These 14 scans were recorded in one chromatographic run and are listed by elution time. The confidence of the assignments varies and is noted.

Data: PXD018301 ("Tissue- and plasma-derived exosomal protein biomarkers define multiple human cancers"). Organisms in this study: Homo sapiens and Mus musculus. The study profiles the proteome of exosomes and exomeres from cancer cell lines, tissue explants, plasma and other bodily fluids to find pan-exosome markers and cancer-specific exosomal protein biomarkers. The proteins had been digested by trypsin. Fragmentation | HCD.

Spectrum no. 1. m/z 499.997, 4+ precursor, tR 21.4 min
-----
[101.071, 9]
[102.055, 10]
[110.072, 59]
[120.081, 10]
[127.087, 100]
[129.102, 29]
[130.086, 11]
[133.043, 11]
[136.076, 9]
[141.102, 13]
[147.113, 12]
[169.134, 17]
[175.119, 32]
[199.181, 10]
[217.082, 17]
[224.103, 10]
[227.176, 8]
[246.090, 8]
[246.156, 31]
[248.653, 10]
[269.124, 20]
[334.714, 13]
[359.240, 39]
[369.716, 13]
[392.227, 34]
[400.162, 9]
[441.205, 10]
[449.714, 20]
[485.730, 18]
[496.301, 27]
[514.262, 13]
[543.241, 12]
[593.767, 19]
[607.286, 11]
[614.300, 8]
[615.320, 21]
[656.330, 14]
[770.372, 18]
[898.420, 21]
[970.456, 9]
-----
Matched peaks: 102.055 E immonium, 110.072 H immonium, 133.043 C(cam) immonium, 175.119 y1, 217.082 internal TD, 246.156 y2, 248.653 y4²⁺, 359.240 y3, 441.205 y7-H2O²⁺, 485.730 y8²⁺, 496.301 y4, 514.262 b9²⁺, 543.241 y9²⁺, 593.767 y10²⁺, 614.300 b11²⁺, 615.320 b5, 656.330 y5, 770.372 y6, 970.456 y8
Top hit: (+57.02)-DGTRKPVTDAENC(+57.02)HLAR
Estimated confidence: possible, 60%
Lower-ranked matches: DGTRK(+57.02)PVTDAENC(+57.02)HLAR (unlikely, 5%)
Positional isomers that this scan does not fully resolve.
Neutral mass: 1995.959 Da

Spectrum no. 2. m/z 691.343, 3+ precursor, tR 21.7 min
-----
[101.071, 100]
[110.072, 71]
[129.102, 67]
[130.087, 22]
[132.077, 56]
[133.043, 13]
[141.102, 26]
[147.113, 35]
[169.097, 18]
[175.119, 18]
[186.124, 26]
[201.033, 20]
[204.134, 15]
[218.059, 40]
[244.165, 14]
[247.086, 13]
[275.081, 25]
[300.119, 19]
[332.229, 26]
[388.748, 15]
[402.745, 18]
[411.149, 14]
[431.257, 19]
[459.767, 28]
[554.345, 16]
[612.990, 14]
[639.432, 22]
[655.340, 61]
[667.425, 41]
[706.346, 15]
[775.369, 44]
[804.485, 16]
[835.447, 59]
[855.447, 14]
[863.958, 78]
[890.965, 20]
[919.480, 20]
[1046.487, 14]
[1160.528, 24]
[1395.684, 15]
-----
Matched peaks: 101.071 Q immonium, 129.102 y1-H2O, 130.087 y1-NH3, 133.043 C(cam) immonium, 147.113 y1, 218.059 b2, 332.229 y2, 855.447 y15-NH3²⁺, 863.958 y15²⁺, 919.480 y16-NH3²⁺
Top hit: GC(+57.02)QPSDIENPRGSQTIK(+57.02)K
Estimated confidence: unlikely, 35%
Lower-ranked matches: n/a
Neutral mass: 2071.007 Da

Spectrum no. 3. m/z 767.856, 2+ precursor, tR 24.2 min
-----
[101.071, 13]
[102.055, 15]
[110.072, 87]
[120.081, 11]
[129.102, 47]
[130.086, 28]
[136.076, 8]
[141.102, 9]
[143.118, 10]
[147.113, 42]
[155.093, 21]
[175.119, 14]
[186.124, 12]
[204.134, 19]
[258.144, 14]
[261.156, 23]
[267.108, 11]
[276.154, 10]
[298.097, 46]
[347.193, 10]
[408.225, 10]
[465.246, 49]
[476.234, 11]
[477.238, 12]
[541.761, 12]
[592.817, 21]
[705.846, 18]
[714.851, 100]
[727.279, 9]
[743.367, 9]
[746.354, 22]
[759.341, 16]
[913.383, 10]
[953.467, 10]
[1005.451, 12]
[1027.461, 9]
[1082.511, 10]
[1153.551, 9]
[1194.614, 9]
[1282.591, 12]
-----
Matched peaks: 101.071 Q immonium, 110.072 H immonium, 120.081 F immonium, 129.102 y1-H2O, 130.086 y1-NH3, 147.113 y1, 186.124 y2-H2O, 204.134 y2, 261.156 y3, 298.097 b2, 408.225 y4, 465.246 y5, 727.279 b6, 759.341 prec-NH3²⁺, 913.383 b8
Top hit: HC(+57.02)SQVDSVR(+0.98)GFGGK
Estimated confidence: probable, 90%
Lower-ranked matches: n/a
Calculated mass: 1533.6994 Da | Neutral mass: 1533.697 Da

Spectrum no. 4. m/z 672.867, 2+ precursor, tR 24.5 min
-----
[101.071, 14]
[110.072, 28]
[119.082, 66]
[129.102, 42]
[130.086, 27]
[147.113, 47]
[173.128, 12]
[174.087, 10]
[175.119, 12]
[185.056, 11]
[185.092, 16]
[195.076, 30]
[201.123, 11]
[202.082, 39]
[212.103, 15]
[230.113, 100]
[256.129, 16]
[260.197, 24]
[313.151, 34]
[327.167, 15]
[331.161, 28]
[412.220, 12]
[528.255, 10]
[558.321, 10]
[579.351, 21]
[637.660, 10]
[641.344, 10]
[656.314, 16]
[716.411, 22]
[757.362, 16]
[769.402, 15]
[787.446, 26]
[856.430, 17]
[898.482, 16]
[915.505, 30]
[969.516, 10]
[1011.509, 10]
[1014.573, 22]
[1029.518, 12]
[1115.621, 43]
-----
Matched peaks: 101.071 Q immonium, 110.072 H immonium, 129.102 y1-H2O, 130.086 y1-NH3, 147.113 y1, 173.128 internal TV-CO, 201.123 internal TV, 212.103 b2-H2O, 230.113 b2, 260.197 y2, 313.151 b3-H2O, 331.161 b3, 412.220 b4-H2O, 528.255 internal AH(+57.02)YV, 716.411 y5, 787.446 y6, 898.482 y7-NH3, 915.505 y7, 1014.573 y8, 1115.621 y9
Top hit: TQTVQAH(+57.02)YVLK
Estimated confidence: unlikely, 30%
Lower-ranked matches: n/a
Neutral mass: 1343.719 Da

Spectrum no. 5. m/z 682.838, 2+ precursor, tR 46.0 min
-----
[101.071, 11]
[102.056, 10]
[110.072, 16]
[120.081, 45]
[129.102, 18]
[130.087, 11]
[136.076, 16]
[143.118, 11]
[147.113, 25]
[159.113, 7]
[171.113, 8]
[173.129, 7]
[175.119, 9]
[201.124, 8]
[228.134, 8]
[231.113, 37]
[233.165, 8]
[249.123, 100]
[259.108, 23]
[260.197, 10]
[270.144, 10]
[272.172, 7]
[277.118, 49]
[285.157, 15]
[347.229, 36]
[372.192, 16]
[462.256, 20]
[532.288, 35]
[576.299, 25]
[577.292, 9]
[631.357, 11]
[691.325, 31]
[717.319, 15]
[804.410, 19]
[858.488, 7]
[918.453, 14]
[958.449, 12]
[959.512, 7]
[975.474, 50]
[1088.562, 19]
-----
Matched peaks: 102.056 a1, 120.081 F immonium, 129.102 y1-H2O, 130.087 y1-NH3, 143.118 internal LG-CO, 147.113 y1, 171.113 internal LG, 173.129 internal SL-CO, 201.124 internal SL, 228.134 internal NL, 249.123 a2, 259.108 b2-H2O, 260.197 y2, 277.118 b2, 285.157 internal LGN, 347.229 y3, 372.192 b3-H2O, 462.256 y4, 576.299 y5, 691.325 y6, 804.410 y7, 918.453 y8, 958.449 y9-NH3, 975.474 y9, 1088.562 y10
Top hit: EFLGNLDNN(+0.98)SLK
Estimated confidence: confident, 98%
Lower-ranked matches: n/a
Calculated mass: 1363.6620 Da | Neutral mass: 1363.661 Da

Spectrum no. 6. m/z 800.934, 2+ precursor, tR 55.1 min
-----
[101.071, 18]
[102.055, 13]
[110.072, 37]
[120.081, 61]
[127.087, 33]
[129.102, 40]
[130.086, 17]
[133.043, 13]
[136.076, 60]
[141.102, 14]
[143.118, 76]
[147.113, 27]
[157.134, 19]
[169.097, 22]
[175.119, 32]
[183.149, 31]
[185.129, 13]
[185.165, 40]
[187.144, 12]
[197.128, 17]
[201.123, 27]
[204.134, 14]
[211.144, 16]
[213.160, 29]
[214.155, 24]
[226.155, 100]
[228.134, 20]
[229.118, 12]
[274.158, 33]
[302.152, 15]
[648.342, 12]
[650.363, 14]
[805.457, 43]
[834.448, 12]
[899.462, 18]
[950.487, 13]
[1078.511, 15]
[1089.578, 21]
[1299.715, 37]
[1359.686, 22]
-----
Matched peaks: 129.102 y1-H2O, 130.086 y1-NH3, 143.118 a1, 147.113 y1, 274.158 a2, 302.152 b2, 650.363 y13²⁺, 1089.578 y11, 1299.715 y13
Top hit: (+57.02)-LMPLGTADVVVSDVK
Estimated confidence: unlikely, 35%
Lower-ranked matches: LM(+57.02)PLGTADVVVSDVK (unlikely, 5%)
Positional isomers that this scan does not fully resolve.
Neutral mass: 1599.853 Da

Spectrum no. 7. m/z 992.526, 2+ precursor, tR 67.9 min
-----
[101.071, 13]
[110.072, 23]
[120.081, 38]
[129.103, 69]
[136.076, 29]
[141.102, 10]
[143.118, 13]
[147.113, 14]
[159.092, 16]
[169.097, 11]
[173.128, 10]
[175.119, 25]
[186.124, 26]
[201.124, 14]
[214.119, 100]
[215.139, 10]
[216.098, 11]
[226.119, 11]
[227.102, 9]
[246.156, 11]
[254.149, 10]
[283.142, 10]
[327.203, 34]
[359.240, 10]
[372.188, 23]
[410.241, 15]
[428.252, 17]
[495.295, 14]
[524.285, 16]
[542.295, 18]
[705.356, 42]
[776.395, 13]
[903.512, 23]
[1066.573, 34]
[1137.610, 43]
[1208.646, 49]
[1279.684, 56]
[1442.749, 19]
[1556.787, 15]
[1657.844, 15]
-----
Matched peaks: 129.103 a1, 136.076 Y immonium, 175.119 y1, 186.124 a2, 214.119 b2, 215.139 internal LT, 216.098 internal TN, 246.156 y2, 327.203 b3, 359.240 y3, 410.241 b4-H2O, 428.252 b4, 524.285 b5-H2O, 542.295 b5, 705.356 b6, 776.395 b7, 903.512 y8, 1066.573 y9, 1137.610 y10, 1208.646 y11, 1279.684 y12, 1442.749 y13, 1556.787 y14, 1657.844 y15
Top hit: (+57.02)-VGLTNYAAAYC(+57.02)TGLLLAR
Estimated confidence: possible, 40%
Lower-ranked matches: n/a
Neutral mass: 1983.037 Da

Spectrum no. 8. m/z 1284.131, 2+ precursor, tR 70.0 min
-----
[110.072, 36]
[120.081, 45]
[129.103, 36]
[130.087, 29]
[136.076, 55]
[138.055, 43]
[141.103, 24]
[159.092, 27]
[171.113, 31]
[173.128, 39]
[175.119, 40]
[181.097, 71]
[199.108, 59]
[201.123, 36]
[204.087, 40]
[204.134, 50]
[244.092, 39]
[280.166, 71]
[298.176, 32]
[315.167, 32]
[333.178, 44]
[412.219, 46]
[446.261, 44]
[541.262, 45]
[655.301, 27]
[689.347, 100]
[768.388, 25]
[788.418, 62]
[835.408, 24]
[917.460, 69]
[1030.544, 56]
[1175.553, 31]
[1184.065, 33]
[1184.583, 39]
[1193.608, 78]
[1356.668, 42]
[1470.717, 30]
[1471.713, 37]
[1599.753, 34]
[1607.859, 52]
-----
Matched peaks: 129.103 y1-H2O, 130.087 y1-NH3, 136.076 Y immonium, 171.113 internal PT-CO, 173.128 a2, 181.097 internal PT-H2O, 199.108 internal PT, 201.123 b2, 244.092 internal NE, 280.166 b3-H2O, 298.176 b3, 315.167 y2-H2O, 333.178 y2, 412.219 internal PTVN, 446.261 y3, 541.262 internal PTVNE, 655.301 internal PTVNEN, 689.347 y5, 788.418 y6, 917.460 y7, 1030.544 y8, 1175.553 y19-NH3²⁺, 1184.065 y19²⁺, 1193.608 y9, 1356.668 y10, 1470.717 y11, 1471.713 y11 iso1, 1599.753 y12
Top hit: SIPTVNENLENYYLEVNELE(+57.02)K
Estimated confidence: possible, 60%
Lower-ranked matches: SIPTVNENLENYYLEVNELEK(+57.02) (unlikely, 15%)
Positional isomers that this scan does not fully resolve.
Neutral mass: 2566.247 Da

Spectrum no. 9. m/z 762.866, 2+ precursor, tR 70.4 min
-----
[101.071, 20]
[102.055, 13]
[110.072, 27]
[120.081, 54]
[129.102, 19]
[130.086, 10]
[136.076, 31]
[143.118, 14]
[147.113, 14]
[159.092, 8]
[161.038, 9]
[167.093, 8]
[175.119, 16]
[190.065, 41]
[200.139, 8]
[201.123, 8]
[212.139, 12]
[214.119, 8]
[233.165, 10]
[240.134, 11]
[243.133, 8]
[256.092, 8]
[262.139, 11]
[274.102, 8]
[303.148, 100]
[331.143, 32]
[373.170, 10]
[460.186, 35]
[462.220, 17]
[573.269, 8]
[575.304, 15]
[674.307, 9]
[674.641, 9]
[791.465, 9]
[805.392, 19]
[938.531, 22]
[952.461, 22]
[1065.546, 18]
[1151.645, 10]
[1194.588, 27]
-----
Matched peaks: 102.055 E immonium, 120.081 F immonium, 129.102 y1-H2O, 130.086 y1-NH3, 147.113 y1, 190.065 a1, 243.133 internal LE, 262.139 y2, 303.148 a2, 331.143 b2, 373.170 y3-H2O, 460.186 b3, 462.220 y4, 573.269 b4, 575.304 y5, 805.392 y7, 952.461 y8, 1065.546 y9, 1194.588 y10
Top hit: (+57.02)-C(+57.02)LELFTELAEDK
Estimated confidence: possible, 55%
Lower-ranked matches: n/a
Neutral mass: 1523.717 Da

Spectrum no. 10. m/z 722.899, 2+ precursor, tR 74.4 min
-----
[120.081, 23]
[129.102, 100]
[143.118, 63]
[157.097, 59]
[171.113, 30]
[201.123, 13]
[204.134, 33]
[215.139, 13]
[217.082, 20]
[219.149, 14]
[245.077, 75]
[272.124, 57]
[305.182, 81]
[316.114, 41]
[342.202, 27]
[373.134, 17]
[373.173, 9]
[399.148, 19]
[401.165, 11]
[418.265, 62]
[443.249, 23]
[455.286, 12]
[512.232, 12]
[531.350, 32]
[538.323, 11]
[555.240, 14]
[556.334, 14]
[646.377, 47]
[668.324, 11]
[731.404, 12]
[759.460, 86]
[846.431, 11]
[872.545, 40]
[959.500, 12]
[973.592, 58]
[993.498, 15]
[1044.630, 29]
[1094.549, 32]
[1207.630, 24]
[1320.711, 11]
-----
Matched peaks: none made
Top hit: no reliable match
Neutral mass: 1443.783 Da

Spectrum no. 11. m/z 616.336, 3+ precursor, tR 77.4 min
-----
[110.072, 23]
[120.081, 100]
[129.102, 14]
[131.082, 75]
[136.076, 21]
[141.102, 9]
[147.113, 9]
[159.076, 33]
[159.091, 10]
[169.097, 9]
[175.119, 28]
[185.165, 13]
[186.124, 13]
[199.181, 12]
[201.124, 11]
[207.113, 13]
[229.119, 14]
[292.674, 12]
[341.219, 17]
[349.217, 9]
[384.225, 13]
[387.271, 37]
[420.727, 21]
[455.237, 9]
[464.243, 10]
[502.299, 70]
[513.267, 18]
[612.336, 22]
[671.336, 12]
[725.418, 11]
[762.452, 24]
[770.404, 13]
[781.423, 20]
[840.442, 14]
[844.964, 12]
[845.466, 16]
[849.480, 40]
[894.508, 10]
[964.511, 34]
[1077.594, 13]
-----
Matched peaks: 120.081 F immonium, 131.082 a2, 141.102 internal AP-CO, 159.076 b2, 169.097 internal AP, 175.119 y1, 201.124 internal EV-CO, 229.119 internal EV, 384.225 internal PTK(+57.02), 387.271 y3, 502.299 y4, 513.267 internal PTK(+57.02)E, 612.336 internal PTK(+57.02)EV, 671.336 b6, 725.418 internal PTK(+57.02)EVL, 762.452 y6, 770.404 b7, 844.964 y14²⁺, 845.466 y14²⁺ iso1, 849.480 y7, 964.511 y8, 1077.594 y9
Top hit: SAPTK(+57.02)EVLDSFLDLVR
Estimated confidence: possible, 45%
Lower-ranked matches: SAPTKE(+57.02)VLDSFLDLVR (unlikely, 30%)
Positional isomers that this scan does not fully resolve.
Neutral mass: 1845.986 Da

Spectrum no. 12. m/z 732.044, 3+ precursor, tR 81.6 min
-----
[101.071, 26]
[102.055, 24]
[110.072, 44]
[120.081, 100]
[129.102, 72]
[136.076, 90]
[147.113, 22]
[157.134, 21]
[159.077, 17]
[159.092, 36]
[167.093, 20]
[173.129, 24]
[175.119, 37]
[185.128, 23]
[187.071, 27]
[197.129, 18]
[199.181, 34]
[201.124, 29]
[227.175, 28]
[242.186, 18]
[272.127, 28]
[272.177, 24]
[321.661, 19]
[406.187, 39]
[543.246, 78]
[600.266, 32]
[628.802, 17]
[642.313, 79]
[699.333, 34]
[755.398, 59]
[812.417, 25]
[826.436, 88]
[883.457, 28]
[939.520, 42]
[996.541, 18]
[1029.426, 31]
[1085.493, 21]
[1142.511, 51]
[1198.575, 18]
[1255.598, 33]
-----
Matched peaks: 102.055 E immonium, 110.072 H immonium, 120.081 F immonium, 157.134 internal LA-CO, 159.077 a2, 173.129 internal LS-CO, 175.119 y1, 185.128 internal LA, 187.071 b2, 199.181 internal LL-CO, 201.124 internal LS, 227.175 internal LL, 272.127 y4²⁺, 321.661 y5²⁺, 406.187 y3, 543.246 y4, 642.313 y5, 755.398 y6, 826.436 y7, 939.520 y8, 1029.426 b9, 1142.511 b10, 1255.598 b11
Top hit: GELSGH(+57.02)FEDLLLAIVHC(+57.02)AR
Estimated confidence: possible, 40%
Lower-ranked matches: GELSGHFE(+57.02)DLLLAIVHC(+57.02)AR (unlikely, 15%); GELSGHFED(+57.02)LLLAIVHC(+57.02)AR (unlikely, 15%)
Positional isomers that this scan does not fully resolve.
Neutral mass: 2193.110 Da

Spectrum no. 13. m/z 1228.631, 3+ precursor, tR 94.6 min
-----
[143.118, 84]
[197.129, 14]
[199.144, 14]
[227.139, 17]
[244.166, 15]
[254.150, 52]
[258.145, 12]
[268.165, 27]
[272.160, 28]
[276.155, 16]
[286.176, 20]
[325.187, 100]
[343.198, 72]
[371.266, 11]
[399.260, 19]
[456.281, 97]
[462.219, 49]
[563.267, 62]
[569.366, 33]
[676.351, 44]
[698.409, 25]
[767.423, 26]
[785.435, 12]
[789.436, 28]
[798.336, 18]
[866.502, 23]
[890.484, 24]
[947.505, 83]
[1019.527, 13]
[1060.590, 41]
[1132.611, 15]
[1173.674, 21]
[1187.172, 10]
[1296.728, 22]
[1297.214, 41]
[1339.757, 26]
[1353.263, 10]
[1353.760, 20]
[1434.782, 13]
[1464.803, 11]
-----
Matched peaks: 798.336 b8-H2O, 1296.728 y25²⁺, 1339.757 y13, 1353.263 y26²⁺, 1353.760 y26²⁺ iso1, 1434.782 y27²⁺
Top hit: GSEEQGN(+0.98)LYIGYTVQVGNAILHPTDIITVVTGAPR
Estimated confidence: unlikely, 20%
Lower-ranked matches: GSEEQGNLYIGYTVQVGN(+0.98)AILHPTDIITVVTGAPR (unlikely, 15%)
Positional isomers that this scan does not fully resolve.
Neutral mass: 3682.871 Da

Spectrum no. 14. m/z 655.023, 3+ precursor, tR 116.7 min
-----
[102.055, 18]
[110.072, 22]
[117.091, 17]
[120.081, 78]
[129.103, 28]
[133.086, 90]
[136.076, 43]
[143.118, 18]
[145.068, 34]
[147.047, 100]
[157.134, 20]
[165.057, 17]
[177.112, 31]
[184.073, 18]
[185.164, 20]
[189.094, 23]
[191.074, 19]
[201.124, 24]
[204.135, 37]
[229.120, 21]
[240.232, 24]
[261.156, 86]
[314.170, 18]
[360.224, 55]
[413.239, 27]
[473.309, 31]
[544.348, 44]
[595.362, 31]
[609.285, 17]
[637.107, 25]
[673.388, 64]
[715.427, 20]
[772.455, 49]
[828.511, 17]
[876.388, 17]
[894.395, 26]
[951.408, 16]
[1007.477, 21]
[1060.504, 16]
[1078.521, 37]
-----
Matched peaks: none made
Top hit: no confident match
Neutral mass: 1962.047 Da